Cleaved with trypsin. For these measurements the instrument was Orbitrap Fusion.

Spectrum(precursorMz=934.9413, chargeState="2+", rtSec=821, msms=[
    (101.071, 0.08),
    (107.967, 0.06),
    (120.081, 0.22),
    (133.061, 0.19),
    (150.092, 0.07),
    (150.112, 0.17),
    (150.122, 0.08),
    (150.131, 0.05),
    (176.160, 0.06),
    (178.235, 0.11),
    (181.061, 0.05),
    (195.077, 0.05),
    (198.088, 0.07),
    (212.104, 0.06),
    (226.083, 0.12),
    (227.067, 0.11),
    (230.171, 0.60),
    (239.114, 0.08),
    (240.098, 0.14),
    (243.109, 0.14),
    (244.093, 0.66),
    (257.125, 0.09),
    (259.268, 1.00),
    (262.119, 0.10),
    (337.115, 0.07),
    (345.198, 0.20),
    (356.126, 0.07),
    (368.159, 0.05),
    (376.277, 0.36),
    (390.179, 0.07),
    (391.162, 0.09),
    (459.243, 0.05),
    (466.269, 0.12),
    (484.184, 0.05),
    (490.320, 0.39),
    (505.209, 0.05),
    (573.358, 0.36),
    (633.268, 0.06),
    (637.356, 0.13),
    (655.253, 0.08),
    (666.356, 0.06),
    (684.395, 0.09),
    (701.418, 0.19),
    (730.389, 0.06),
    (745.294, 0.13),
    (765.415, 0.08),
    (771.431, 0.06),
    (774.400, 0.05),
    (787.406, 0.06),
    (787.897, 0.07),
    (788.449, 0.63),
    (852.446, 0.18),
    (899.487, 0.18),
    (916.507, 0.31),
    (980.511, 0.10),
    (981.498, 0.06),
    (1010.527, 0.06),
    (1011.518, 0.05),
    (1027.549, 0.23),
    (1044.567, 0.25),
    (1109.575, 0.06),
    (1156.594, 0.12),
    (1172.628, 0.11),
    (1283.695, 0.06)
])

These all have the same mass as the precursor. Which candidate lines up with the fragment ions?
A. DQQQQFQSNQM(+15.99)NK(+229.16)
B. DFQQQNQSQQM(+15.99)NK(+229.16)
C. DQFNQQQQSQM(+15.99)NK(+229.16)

Option C. b and y ions matched in the spectrum: 5 for A, 6 for B and 10 for C.

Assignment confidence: 99%
Fragment annotation: 244.093 b2+ | 788.449 y5-CH4SO+ | 230.171 tag ion | 490.320 y2+ | 376.277 y1+ | 573.358 y3-CH4SO+ | 916.507 y6-CH4SO+ | 1044.567 y7-CH4SO+ | 120.081 imm F | 701.418 y4-CH4SO+ | 852.446 y5+ | 637.356 y3+ | 226.083 b2-H2O+ | 227.067 b2-NH3+ | 1172.628 y8-CH4SO+ | 980.511 y6+ | 391.162 b3+ | 101.071 imm Q | 765.415 y4+ | 390.179 internal QFN | 633.268 b5+ | 505.209 b4+